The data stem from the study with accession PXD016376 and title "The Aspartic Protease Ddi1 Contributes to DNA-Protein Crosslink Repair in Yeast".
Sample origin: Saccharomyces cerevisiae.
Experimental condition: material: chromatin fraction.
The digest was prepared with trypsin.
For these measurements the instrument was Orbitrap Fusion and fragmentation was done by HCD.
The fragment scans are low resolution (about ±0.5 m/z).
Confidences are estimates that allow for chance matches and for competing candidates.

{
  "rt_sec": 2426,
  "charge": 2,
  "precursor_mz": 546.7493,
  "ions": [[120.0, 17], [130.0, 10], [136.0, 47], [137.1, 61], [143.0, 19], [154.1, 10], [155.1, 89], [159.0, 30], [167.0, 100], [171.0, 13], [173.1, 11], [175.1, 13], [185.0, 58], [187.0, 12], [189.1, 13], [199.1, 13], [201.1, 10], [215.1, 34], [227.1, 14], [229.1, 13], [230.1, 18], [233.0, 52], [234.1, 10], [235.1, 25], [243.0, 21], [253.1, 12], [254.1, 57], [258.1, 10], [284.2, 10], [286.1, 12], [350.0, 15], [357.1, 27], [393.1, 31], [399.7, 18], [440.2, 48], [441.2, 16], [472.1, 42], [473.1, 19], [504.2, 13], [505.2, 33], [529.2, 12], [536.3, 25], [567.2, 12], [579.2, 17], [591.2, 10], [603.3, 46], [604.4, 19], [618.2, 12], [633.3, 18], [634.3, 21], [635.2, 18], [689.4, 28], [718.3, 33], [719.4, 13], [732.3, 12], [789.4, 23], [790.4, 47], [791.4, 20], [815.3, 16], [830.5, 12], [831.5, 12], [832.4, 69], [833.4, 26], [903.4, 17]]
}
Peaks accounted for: 155.1 -> y1, 254.1 -> y2, 440.2 -> y3, 603.3 -> y4, 718.3 -> y5, 832.4 -> y6, 137.1 -> y1-H2O, 815.3 -> y6-NH3, 243.0 -> b2-H2O, 357.1 -> b3-H2O, 472.1 -> b4-H2O, 233.0 -> a2, 136.0 -> imm(Y), 159.0 -> imm(W), 441.2 -> y3 M+1, 604.4 -> y4 M+1, 719.4 -> y5 M+1, 833.4 -> y6 M+1
Top candidate: EMNDYWVK(+8.01) [99%]
Error: +0.3 ppm | Matched intensity: 44% | Backbone bonds with an ion: 6 of 7 | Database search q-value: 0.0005 | Protein match: Pleiotropic ABC efflux transporter of multiple drugs (PDR5, P33302) | Location: 446-453 | Species: Saccharomyces cerevisiae | Neutral mass: 1091.484 Da | Stretches of unproven order: E1-M2